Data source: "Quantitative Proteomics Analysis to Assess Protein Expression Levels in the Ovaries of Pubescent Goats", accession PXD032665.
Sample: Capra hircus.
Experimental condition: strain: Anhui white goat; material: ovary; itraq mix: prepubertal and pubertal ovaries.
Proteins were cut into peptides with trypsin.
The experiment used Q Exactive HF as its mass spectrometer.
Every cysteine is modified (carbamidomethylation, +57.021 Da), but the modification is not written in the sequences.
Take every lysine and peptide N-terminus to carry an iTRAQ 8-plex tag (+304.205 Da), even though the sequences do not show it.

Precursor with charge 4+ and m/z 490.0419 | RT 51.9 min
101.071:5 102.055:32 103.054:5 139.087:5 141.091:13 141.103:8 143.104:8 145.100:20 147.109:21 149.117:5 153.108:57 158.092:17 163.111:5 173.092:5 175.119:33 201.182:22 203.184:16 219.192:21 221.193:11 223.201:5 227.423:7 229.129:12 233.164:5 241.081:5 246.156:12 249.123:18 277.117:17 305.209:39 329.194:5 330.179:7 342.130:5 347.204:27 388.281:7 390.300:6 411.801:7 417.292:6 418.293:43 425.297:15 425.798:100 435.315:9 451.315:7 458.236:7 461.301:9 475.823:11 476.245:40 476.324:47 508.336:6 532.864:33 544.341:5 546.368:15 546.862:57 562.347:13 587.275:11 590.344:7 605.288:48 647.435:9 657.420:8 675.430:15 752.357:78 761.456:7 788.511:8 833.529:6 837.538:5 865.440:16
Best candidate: LKELIFEETAR (near certain, 99%)
Elemental formula: C75[13C]14H149N21[15N]2O25; Error: -6.1 ppm; Bonds covered: 9 of 10; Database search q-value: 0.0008; Precursor neutral mass: 1956.138 Da; Residues whose order the peaks leave open: E3-L4
Explained peaks:
102.055,Imm-E
158.092,y1-NH3
173.092,internal TA
175.119,y1
229.129,y2-NH3
246.156,y2
249.123,internal FE-CO
277.117,internal FE
329.194,y3-H2O
330.179,y3-NH3
347.204,y3
390.300,a1
417.292,b2-NH3++
418.293,b1
425.798,b2++
458.236,y4-H2O
476.245,y4
544.341,internal KE-H2O
546.862,b4++
562.347,internal KE
587.275,y5-H2O
605.288,y5
657.420,internal KEL-H2O
675.430,internal KEL
752.357,y6
865.440,y7